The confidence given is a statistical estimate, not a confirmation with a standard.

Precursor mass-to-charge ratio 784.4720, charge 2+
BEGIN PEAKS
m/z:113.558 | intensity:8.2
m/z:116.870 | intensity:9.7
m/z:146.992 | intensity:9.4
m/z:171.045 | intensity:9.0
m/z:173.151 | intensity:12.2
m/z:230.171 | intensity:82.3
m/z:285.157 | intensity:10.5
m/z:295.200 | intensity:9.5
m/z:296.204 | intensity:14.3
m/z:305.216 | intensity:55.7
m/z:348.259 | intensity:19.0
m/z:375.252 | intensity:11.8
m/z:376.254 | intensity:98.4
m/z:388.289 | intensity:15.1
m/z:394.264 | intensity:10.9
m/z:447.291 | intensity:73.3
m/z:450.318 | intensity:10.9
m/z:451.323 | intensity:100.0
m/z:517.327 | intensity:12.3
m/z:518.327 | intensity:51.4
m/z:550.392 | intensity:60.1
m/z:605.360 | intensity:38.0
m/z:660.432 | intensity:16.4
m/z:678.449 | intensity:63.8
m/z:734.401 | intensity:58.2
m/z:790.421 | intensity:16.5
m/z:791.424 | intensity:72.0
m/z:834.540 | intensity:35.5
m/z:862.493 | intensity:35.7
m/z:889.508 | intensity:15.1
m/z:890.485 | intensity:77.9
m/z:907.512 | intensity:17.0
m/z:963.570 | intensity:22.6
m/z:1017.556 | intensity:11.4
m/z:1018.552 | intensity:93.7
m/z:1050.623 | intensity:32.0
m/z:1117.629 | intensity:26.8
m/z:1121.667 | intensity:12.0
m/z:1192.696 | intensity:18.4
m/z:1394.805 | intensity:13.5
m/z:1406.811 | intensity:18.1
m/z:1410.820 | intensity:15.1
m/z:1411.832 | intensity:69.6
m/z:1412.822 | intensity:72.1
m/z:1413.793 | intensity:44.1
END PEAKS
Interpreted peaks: 451.323 (y1); 550.392 (y2); 678.449 (y3); 834.540 (y5); 963.570 (y6); 1050.623 (y7); 1121.667 (y8); 1192.696 (y9); 376.254 (b1); 447.291 (b2); 518.327 (b3); 605.360 (b4); 734.401 (b5); 791.424 (b6); 890.485 (b7); 1018.552 (b8); 1117.629 (b9); 348.259 (a1); 862.493 (a7); 285.157 (internal GVQ); 305.216 (whole tag)
Leading candidate: (+304.21)-AAASEGVQVK(+304.21) (confidence 0.99)
Calculated monoisotopic mass: 1566.9227 Da
Bonds covered: 9 of 9
Protein: Methyl-CpG-binding protein 2 (Mecp2, Q9Z2D6)
Location: 201-210
Precursor neutral mass: 1566.929 Da
Order not fixed by the main ion series: none

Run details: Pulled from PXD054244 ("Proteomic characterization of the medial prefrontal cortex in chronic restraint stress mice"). The material is from Mus musculus. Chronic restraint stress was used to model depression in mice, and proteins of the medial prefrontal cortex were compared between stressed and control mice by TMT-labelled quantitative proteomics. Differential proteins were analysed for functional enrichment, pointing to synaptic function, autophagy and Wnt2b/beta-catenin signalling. The proteins underwent trypsin digestion. Instrument = Orbitrap Fusion Lumos.